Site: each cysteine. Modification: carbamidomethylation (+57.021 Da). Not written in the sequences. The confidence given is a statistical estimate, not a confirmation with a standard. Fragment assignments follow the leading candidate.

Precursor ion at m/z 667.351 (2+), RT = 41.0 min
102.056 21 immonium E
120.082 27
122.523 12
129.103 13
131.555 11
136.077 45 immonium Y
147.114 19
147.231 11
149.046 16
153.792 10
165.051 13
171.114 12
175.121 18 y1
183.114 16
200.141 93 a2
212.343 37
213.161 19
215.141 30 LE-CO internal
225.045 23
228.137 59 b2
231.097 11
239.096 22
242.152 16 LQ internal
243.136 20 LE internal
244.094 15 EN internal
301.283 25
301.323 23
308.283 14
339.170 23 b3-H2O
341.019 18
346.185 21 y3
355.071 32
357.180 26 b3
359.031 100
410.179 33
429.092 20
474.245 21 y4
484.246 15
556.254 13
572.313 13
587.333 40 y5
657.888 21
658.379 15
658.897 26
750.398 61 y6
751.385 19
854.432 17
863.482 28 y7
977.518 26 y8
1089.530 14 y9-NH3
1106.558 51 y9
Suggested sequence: NLENLYLQGNR
Reliability: high, 99%
Monoisotopic mass: 1332.6786 Da; Intensity explained: 48%; Bond coverage: 8 of 10; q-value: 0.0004; From protein: Fibromodulin (FMOD, Q06828); Organism: Homo sapiens; Neutral mass: 1332.687 Da; Termini: one end was not made by the enzyme; Stretches of unproven order: N1-L2, G9-N10

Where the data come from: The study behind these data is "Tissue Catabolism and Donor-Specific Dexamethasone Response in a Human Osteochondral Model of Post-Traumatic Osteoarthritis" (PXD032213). Derived from Homo sapiens. Proteins were subjected to digestion with trypsin. The instrument was Q Exactive HF-X, and the fragmentation method was HCD.